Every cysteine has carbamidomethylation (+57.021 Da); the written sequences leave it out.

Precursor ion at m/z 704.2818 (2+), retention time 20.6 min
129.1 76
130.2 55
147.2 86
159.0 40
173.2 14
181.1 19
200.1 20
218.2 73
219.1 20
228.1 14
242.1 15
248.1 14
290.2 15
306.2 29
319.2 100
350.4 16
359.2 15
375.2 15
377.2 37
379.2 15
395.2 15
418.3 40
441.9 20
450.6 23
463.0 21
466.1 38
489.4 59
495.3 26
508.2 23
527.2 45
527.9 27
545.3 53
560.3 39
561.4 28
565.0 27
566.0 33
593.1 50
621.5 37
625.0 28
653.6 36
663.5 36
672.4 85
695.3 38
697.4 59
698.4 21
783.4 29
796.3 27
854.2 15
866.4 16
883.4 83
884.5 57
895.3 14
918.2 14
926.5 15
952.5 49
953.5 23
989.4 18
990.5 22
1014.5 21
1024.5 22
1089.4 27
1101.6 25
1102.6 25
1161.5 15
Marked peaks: y2 +MR 306.2, y3 +A 377.2, y7 796.3, y8 +V 895.3, y9 +G 952.5, y10 +H 1089.4, y10 2+ 545.3, b2 +SC 248.1, b3 +A 319.2, y3-H2O 359.2, b5-H2O 495.3, parent-H2O 2+ 695.3, y9 13C 953.5
Candidates: {"SCAHGVCGSDAMR": "almost certain, 99%"}
Mods: only the fixed ones
Formula: C52H86N20O20S3
Theoretical neutral mass: 1406.5489 Da
Explained intensity: 21%
Bond coverage: 7 of 12
Neutral mass: 1406.549 Da
Order not shown by the fragments: S1-C2, C7-D10, M12-R13

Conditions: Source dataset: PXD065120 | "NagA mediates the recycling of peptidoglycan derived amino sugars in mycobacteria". Taxon: Mycolicibacterium smegmatis. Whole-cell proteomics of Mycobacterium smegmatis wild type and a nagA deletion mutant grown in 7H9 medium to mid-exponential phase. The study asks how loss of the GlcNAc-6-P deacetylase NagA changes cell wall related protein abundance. Recorded for this sample: material: whole cells; medium: Middlebrook 7H9; time: mid-exponential phase (OD600 0.8); genotype: nagA deletion mutant. Proteolysis was carried out with trypsin. Spectrometer: Orbitrap Fusion. Expect fragment mass errors of up to 0.5 m/z.